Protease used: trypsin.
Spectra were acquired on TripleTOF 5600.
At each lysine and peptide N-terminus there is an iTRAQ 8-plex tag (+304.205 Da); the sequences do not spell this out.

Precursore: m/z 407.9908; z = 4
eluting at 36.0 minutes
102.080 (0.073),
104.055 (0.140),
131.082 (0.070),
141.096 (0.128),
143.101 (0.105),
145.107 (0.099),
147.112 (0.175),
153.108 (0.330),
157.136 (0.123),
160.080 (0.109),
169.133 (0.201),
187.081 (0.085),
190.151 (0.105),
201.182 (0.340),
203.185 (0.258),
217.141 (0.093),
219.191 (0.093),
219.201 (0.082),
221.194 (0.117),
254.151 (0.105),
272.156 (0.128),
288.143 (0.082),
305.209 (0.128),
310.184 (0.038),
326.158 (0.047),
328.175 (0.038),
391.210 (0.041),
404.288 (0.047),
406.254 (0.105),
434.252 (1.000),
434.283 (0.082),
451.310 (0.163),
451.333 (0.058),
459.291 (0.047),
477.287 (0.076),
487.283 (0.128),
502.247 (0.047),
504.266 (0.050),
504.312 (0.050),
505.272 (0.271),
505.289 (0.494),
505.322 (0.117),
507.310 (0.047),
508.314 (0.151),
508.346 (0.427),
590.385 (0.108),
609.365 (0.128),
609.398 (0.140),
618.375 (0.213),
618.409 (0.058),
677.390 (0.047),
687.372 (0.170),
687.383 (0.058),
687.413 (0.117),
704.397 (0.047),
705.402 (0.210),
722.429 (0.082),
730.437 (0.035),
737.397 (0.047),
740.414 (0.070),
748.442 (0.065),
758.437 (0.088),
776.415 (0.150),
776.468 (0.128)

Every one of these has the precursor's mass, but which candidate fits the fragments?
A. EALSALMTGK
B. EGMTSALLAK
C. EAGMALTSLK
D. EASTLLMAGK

A

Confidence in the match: 99%
Peak identities: [(451.310, "y1"), (508.346, "y2"), (609.398, "y3"), (305.209, "y3²⁺"), (740.414, "y4"), (434.252, "b1"), (505.289, "b2"), (618.375, "b3"), (705.402, "b4"), (776.468, "b5"), (434.283, "y1-NH3"), (722.429, "y4-H2O"), (487.283, "b2-H2O"), (687.383, "b4-H2O"), (758.437, "b5-H2O"), (406.254, "a1"), (477.287, "a2"), (590.385, "a3"), (748.442, "a5"), (254.151, "ALS-H2O internal"), (272.156, "ALS internal"), (104.055, "immonium M")]